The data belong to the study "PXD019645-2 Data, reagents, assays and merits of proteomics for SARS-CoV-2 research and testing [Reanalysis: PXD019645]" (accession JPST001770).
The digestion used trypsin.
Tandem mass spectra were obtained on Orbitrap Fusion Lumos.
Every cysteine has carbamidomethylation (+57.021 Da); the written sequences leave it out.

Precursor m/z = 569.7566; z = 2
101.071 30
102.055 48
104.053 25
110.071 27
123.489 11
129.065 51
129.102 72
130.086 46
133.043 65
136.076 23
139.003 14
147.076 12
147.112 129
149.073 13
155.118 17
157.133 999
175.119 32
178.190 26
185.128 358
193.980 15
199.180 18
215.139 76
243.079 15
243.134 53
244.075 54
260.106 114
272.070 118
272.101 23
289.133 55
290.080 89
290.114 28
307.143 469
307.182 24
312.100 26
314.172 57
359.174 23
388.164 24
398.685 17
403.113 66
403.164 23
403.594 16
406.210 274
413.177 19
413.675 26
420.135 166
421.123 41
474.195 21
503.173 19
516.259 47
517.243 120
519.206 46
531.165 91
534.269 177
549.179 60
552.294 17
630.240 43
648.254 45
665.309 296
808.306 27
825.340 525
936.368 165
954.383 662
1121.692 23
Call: ALECMQVCK 99%
Formula: C45H79N13O15S3; Calculated mass: 1137.4981 Da; Error: +0.5 ppm; Matched intensity: 89%; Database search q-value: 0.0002; Neutral mass: 1137.499 Da
Peak identities:
147.112 y1
307.143 y2
406.210 y3
534.269 y4
665.309 y5
825.340 y6
413.177 y6++
954.383 y7
185.128 b2
314.172 b3
129.102 y1-H2O
130.086 y1-NH3
289.133 y2-H2O
290.114 y2-NH3
516.259 y4-H2O
517.243 y4-NH3
808.306 y6-NH3
936.368 y7-H2O
157.133 a2
215.139 internal-LE-CO
243.134 internal-LE
260.106 internal-MQ
272.070 internal-EC-H2O
290.080 internal-EC
359.174 internal-MQV
388.164 internal-QVC
403.113 internal-ECM-H2O
403.164 internal-LEC
420.135 internal-CMQ
421.123 internal-ECM
519.206 internal-CMQV
549.179 internal-ECMQ
101.071 Imm-Q
102.055 Imm-E
104.053 Imm-M
133.043 Imm-C(cam)